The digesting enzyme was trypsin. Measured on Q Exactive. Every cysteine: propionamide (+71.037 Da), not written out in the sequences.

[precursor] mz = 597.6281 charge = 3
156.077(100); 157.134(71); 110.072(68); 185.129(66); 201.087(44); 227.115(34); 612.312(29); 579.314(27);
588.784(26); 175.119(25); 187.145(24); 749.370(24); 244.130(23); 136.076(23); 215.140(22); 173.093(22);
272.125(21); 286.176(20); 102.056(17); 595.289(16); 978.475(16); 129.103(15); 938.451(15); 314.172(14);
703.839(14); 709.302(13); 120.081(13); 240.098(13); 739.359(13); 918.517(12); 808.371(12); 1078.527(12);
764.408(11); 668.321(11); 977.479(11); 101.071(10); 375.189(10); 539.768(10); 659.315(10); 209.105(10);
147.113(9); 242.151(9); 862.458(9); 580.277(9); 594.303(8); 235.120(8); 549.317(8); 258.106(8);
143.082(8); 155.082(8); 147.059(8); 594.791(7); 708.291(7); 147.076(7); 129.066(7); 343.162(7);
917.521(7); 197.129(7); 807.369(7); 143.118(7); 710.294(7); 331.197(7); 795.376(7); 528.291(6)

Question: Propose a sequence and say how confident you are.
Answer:
1. LAEAAEQTDLHGGTGIAH (99%)

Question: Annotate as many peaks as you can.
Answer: 156.077: y1, 157.134: a2, 110.072: imm. H, 185.129: b2, 201.087: internal AE, 227.115: y2, 612.312: y7, 749.370: y8, 173.093: internal AE-CO, 272.125: internal AEA, 286.176: a3, 102.056: imm. E, 595.289: y12-NH3++, 314.172: b3, 703.839: y14++, 739.359: y15++, 1078.527: y11, 668.321: y13++, 977.479: y10, 101.071: imm. Q, 375.189: y8++, 539.768: y11++, 659.315: y13-H2O++, 209.105: y2-H2O, 242.151: internal GIA, 862.458: y9, 594.303: y7-H2O, 143.082: internal AA, 594.791: y12-H2O++, 343.162: internal AEAA

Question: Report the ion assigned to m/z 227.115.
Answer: The peak at m/z 227.115 is y2: the last 2 residues (AH), charge 1+.

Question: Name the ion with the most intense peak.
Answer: The peak at m/z 156.077 is the ion y1, which here means the last residue (H), charge 1+.